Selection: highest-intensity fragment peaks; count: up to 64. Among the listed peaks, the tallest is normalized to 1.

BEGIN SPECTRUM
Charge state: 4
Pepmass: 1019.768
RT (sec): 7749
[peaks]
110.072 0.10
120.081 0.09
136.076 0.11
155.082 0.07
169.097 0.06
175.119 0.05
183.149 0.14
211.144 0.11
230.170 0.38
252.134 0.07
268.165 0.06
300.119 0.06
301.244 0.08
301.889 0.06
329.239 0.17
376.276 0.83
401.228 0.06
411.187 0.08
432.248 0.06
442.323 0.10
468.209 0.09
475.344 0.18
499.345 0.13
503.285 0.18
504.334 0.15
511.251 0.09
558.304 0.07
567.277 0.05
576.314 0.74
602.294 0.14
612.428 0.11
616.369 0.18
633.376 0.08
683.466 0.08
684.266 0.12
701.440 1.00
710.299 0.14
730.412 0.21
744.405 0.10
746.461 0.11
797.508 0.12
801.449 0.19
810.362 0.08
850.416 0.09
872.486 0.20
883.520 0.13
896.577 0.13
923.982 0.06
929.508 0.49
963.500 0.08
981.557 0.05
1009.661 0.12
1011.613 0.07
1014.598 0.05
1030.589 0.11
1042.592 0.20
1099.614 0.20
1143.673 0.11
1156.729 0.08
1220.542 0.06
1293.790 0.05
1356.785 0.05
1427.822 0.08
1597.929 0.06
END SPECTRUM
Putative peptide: [TMT6plex]-AMAINAAGIGPPSEPSDPAVAGDPIYPPGPPSC[Trioxidation]PEVK[TMT6plex], 0.30 or anything else, 0.70
Precursor neutral mass: 4075.043 Da
Ion assignments: 376.276 -> y1 | 475.344 -> y2 | 701.440 -> y4 | 432.248 -> b2 | 503.285 -> b3 | 616.369 -> b4 | 730.412 -> b5 | 801.449 -> b6 | 872.486 -> b7 | 929.508 -> b8 | 1042.592 -> b9 | 1099.614 -> b10 | 1014.598 -> a9 | 155.082 -> int GP | 169.097 -> int PA | 183.149 -> int PI-CO | 211.144 -> int PI | 252.134 -> int GPP | 268.165 -> int IGP | 300.119 -> int PSD | 411.187 -> int PPSE | 468.209 -> int PSDPA | 511.251 -> int PAVAGD | 567.277 -> int PSDPAV | 136.076 -> imm(Y) | 230.170 -> intact tag

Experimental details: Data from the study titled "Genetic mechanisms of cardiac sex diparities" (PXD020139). The origin of the sample is Mus musculus. Sample conditions: material: heart; mixed conditions: sexes and strains or genotypes in one TMT set; fraction: 3. Peptides were generated by digestion with trypsin. Recorded with HCD fragmentation (instrument: Q Exactive HF).